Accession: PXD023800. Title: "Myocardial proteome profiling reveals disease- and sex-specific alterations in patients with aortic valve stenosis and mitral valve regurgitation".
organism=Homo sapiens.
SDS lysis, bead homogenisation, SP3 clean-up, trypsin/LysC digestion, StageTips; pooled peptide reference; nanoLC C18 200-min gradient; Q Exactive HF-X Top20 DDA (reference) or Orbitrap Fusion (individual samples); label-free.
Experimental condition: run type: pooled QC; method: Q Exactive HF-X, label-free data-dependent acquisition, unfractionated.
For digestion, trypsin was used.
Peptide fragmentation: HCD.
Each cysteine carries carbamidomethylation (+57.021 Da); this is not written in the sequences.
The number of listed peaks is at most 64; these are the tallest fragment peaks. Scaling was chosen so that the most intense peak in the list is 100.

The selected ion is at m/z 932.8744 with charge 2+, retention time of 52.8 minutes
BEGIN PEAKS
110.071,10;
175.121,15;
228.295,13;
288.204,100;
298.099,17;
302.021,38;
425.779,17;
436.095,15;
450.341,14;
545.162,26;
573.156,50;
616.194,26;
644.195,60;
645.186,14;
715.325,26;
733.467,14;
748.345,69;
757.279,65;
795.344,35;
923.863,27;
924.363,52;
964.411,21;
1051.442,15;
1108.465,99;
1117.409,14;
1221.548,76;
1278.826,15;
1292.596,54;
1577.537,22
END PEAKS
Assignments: {"y1 +R": 175.121, "y2 +I": 288.204, "y6": 748.345, "y8 +TN[Deamidated]": 964.411, "y9 +S": 1051.442, "y10 +G": 1108.465, "y11 +L": 1221.548, "y12 +A": 1292.596, "y13^2 +H": 715.325, "y14^2 +C": 795.344, "b3 +CDC": 436.095, "b4 +H": 573.156, "b5 +A": 644.195, "b6 +L": 757.279, "b10": 1117.409, "b14": 1577.537, "a4": 545.162, "a5": 616.194, "p-H2O^2": 923.863, "p-NH3^2": 924.363, "internal-CH": 298.099, "imm H": 110.071}
Rank 1: CDCHALGSTN[Deamidated]GQCDIR
Conf.: 0.99
Modified residues: deamidation on N10
Elemental formula: C70H113N25O29S3
Monoisotopic mass: 1863.7298 Da
Error: +2.4 ppm
Explained intensity: 88%
Protein match: Laminin subunit gamma-1 (LAMC1, P11047)